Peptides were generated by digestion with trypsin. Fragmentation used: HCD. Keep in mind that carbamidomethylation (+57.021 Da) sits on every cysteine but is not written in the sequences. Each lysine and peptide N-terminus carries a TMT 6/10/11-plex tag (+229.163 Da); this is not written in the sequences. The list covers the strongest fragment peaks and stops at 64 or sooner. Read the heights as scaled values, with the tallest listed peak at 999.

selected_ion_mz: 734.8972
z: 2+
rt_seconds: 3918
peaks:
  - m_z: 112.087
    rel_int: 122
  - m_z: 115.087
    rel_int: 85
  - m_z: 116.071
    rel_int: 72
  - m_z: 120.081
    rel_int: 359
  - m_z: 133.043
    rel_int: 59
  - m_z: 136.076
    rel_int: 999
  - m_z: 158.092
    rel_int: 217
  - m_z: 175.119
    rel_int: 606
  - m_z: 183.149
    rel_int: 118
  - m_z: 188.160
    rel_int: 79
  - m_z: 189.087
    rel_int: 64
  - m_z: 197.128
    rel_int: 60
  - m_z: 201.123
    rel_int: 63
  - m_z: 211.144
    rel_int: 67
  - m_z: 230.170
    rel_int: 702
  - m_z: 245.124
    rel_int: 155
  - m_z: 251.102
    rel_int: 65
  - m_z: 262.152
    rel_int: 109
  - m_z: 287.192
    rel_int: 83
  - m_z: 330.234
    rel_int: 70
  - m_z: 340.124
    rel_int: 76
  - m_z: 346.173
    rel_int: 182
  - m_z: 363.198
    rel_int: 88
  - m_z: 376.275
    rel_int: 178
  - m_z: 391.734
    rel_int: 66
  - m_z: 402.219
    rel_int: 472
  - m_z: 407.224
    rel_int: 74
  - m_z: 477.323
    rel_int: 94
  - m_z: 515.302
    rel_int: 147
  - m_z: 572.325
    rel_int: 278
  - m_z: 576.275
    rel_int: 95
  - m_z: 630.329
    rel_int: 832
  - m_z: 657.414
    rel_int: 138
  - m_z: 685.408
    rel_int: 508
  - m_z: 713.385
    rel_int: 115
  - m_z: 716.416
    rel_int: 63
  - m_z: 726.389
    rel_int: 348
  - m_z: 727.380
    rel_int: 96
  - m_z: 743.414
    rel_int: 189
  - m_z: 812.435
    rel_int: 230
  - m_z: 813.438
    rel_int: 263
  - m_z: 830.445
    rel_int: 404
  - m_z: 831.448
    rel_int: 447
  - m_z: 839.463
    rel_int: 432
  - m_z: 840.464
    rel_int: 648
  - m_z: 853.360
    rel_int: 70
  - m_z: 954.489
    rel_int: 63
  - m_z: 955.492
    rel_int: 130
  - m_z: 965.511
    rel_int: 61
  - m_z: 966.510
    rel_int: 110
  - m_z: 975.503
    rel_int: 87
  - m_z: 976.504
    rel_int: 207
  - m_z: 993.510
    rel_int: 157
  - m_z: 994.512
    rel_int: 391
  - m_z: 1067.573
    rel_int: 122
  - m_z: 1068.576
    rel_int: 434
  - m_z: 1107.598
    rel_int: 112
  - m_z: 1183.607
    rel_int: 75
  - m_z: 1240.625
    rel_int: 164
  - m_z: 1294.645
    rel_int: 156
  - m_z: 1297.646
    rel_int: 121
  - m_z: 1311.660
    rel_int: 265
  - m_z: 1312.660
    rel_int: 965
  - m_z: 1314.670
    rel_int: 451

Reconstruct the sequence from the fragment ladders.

Taking the precursor at m/z 734.8972 with its charge of 2+, we get a neutral mass of 1467.780 Da.

y series, C-terminal end first, starting from the mass of water plus a proton (19.018):
y1 175.119: +156.101 = R
y2 262.152: +87.033 = S
y3 363.198: +101.046 = T
y(n) 839.463: +476.265 = a gap, left open
y(n) 954.489: +115.026 = D
y(n) 1067.573: +113.084 = L/I
Step from the last y ion to MH+: 401.21 = maybe D + G, after taking off the terminal +229.16; order not shown

From the N-terminus, the b series, with one proton (1.007) as its origin:
b1 287.192: +286.185 = G with the terminal +229.16
b2 402.219: +115.027 = D
b3 515.302: +113.083 = L/I
b4 630.329: +115.027 = D
b5 743.414: +113.085 = L/I
b6 830.445: +87.031 = S
b7 993.510: +163.065 = Y

b 993.510 plus y 363.198 differs from the neutral mass plus two protons by 113.09 = L/I

The sequence assigned to this spectrum is GDLDISYITSR, and its computed mass is 1467.777 Da. The steps do not tell L from I, so the letters chosen there are not shown by the ladders.

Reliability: very strong
Fragment annotation: R-NH3 immonium 112.087, Y immonium 136.076, y1-NH3 158.092, y1 175.119, int(TS) 189.087, int(IS) 201.123, cleaved tag 230.170, y2-NH3 245.124, int(SY) 251.102, y2 262.152, b1 287.192, y3-NH3 346.173, y3 363.198, b2 402.219, b3 515.302, b4 630.329, b5 743.414, b6-H2O 812.435, b6 830.445, y7 839.463, y8 954.489, a7 965.511, b7-H2O 975.503, b7 993.510, y9 1067.573